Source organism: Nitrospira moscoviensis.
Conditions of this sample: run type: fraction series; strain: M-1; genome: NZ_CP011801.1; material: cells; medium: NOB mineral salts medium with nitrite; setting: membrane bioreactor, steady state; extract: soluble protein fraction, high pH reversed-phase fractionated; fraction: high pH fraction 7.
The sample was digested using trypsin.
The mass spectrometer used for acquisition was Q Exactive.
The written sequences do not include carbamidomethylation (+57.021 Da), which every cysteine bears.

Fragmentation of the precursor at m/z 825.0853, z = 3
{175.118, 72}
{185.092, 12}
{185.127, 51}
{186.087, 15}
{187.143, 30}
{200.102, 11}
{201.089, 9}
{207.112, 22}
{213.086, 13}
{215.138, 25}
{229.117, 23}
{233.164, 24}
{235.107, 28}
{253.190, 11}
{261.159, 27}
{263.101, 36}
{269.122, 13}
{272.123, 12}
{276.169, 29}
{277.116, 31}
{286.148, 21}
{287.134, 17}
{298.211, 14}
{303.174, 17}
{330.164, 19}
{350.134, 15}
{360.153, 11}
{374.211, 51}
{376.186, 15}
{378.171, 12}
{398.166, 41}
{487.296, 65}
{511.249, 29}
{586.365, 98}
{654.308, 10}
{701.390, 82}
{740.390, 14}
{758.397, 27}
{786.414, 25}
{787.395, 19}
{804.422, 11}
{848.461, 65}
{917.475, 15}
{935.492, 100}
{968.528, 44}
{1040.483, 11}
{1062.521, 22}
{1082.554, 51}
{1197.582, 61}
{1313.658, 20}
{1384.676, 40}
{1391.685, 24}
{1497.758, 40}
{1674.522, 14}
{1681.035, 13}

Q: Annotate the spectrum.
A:
175.12	y1 +R
303.17	y2 +Q
374.21	y3 +A
487.30	y4 +L
586.37	y5 +V
701.39	y6 +D
848.46	y7 +F
935.49	y8 +S
1082.55	y9 +F
1197.58	y10 +D
276.17	b2 +FK
786.41	b7
1062.52	b9 +FE
1391.69	b12 +TLD
286.15	y2-NH3
917.48	y8-H2O
185.09	internal PD-CO
185.13	internal LA
186.09	internal GQ
187.14	internal TL-CO
200.10	internal AQ
207.11	internal FS-CO
213.09	internal PD
215.14	internal TL
229.12	internal LD
233.16	internal IF-CO
235.11	internal FS
261.16	internal IF
263.10	internal DF
277.12	internal FE
330.16	internal TLD
350.13	internal DFS
376.19	internal LDF
398.17	internal PDGQ
511.25	internal PDGQI

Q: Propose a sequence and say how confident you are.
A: FKPDGQIFETLDFSFDVLAQR (confidence 0.99)